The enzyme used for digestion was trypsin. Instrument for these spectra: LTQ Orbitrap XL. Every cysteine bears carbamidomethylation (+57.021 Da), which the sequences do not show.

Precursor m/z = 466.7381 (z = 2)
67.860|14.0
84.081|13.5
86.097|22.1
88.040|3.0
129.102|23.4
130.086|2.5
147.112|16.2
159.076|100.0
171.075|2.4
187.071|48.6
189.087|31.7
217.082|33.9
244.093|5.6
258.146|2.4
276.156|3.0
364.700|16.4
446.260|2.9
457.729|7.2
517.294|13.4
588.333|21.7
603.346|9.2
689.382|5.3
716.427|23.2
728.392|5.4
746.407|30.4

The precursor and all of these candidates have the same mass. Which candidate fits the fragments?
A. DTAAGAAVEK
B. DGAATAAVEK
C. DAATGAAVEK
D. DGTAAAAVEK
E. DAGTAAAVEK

Best fit: E
In terms of matched b and y ions, the counts are 5 for A, 6 for B, 6 for C, 5 for D and 9 for E.

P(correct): 99%
Annotated peaks: immonium K-NH3 (84.081), a1+ (88.040), y1-H2O+ (129.102), y1-NH3+ (130.086), y1+ (147.112), a2+ (159.076), b2+ (187.071), b3+ (244.093), y2-H2O+ (258.146), y2+ (276.156), y8-H2O++ (364.700), y4+ (446.260), precursor-H2O++ (457.729), y5+ (517.294), y6+ (588.333), y7+ (689.382), y8-H2O+ (728.392), y8+ (746.407)